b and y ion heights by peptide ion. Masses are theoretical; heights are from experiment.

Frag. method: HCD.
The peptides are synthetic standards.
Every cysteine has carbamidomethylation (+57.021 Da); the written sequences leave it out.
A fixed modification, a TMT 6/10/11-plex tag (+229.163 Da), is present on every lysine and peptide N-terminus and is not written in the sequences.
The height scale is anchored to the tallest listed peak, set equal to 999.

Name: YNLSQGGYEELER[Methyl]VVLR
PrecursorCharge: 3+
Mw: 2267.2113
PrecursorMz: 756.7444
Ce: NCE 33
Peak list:
1612.769, 70 [b12]
1370.643, 110 [b10]
1241.600, 100 [b9]
1112.557, 100 [b8]
1047.557, 639 [b16++]
991.015, 330 [b15++]
949.494, 280 [b7]
941.481, 190 [b14++]
938.500, 450 [y16++]
892.473, 170 [b6]
891.947, 110 [b13++]
881.478, 190 [y15++]
835.451, 260 [b5]
824.936, 330 [y14++]
781.420, 120 [y13++]
717.391, 160 [y12++]
707.393, 280 [b4]
620.361, 380 [b3]
514.317, 519 [y8++]
507.276, 250 [b2]
486.340, 160 [y4]
449.795, 390 [y7++]
393.234, 200 [b1]
387.271, 110 [y3]
328.732, 669 [y5++]
288.203, 130 [y2]
175.119, 999 [y1]

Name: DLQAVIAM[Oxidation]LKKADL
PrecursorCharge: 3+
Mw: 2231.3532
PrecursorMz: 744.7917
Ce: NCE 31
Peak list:
1032.682, 250 [y5]
944.589, 500 [y13++]
940.567, 250 [b7]
888.047, 500 [y12++]
869.529, 500 [b6]
824.018, 500 [y11++]
788.499, 250 [y10++]
779.476, 500 [b10++]
756.445, 999 [b5]
738.965, 500 [y9++]
682.423, 500 [y8++]
675.424, 500 [y4]
657.377, 750 [b4]
646.904, 500 [y7++]
586.340, 750 [b3]
516.845, 250 [y5++]
458.281, 500 [b2]
345.197, 999 [b1]

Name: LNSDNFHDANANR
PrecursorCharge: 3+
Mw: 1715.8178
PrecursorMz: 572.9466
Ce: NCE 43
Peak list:
920.468, 50 [b6]
797.365, 80 [y7]
773.399, 420 [b5]
660.306, 320 [y6]
659.356, 999 [b4]
586.780, 30 [b8++]
545.279, 460 [y5]
544.329, 210 [b3]
474.242, 60 [y4]
457.297, 400 [b2]
399.186, 70 [y7++]
360.199, 90 [y3]
343.254, 480 [b1]
289.162, 40 [y2]
175.119, 659 [y1]

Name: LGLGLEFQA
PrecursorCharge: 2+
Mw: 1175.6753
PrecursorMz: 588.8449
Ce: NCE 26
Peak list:
959.576, 300 [b7]
812.508, 999 [b6]
683.465, 240 [b5]
570.381, 110 [b4]
513.360, 50 [b3]
365.182, 60 [y3]
218.114, 110 [y2]

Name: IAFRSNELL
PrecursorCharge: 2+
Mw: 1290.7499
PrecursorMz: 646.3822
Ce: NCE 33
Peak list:
1047.578, 60 [b7]
949.510, 390 [y8]
878.473, 60 [y7]
580.835, 659 [b8++]
561.360, 140 [b3]
524.293, 999 [b7++]
459.772, 110 [b6++]
414.291, 180 [b2]
402.750, 80 [b5++]
359.234, 130 [b4++]
343.254, 340 [b1]
245.186, 120 [y2]
132.102, 70 [y1]